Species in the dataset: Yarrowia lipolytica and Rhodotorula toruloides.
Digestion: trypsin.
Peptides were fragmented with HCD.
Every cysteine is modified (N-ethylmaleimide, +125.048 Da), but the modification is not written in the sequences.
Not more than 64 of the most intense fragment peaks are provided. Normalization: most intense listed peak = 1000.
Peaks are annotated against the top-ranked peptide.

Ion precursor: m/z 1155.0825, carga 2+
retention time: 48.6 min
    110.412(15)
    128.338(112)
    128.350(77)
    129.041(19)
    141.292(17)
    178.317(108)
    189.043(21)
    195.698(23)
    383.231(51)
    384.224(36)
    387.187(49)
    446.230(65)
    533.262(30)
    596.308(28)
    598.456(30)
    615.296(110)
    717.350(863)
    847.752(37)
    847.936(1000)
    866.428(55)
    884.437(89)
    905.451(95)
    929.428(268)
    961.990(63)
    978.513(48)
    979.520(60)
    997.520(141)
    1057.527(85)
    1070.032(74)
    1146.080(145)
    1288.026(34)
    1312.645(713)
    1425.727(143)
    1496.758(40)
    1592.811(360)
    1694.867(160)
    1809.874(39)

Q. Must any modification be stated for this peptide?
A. Negative.

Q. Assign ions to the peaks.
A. [(446.23, "y4"), (533.26, "y5"), (717.35, "y7"), (929.43, "y9"), (1057.53, "y10"), (1312.65, "y13"), (1425.73, "y14"), (1496.76, "y15"), (1694.87, "y17"), (847.94, "y17²⁺"), (905.45, "y18²⁺"), (961.99, "y19²⁺"), (1070.03, "y21²⁺"), (387.19, "b4"), (615.30, "b6"), (884.44, "b9"), (997.52, "b10"), (1592.81, "b16"), (866.43, "b9-H2O"), (1146.08, "prec-H2O²⁺"), (384.22, "int PSAK")]

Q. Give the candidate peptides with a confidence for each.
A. VASEIDPTALPSAKPDPSSPSSR (prob. 0.99)

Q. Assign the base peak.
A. That's y17²⁺ at m/z 847.936, in other words the last 17 residues (PTALPSAKPDPSSPSSR), charge 2+.